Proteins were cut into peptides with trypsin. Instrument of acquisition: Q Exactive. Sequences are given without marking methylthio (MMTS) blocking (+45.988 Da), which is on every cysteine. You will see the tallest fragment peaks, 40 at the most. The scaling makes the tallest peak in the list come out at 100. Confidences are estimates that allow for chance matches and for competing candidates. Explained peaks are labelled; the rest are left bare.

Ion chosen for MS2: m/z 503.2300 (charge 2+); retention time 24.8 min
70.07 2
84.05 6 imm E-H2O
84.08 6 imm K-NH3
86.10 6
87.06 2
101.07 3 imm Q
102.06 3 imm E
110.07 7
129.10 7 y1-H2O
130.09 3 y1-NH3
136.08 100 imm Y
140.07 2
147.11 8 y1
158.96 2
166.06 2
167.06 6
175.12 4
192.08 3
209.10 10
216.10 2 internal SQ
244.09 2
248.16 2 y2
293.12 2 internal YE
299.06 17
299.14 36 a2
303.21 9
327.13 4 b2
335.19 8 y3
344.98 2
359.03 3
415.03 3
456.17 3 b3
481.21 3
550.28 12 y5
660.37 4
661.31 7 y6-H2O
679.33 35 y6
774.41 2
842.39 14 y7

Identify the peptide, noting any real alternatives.
YYESQSTK (confident, 99%)

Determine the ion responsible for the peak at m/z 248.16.
That peak, m/z 248.16, is y2: the last 2 residues (TK), charge 1+.

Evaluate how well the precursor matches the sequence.
The expected m/z is 503.2298, making the error +0.4 ppm.

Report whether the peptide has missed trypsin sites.
Missed sites: 0.

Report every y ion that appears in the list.
y1, y2, y3, y5, y6 and y7.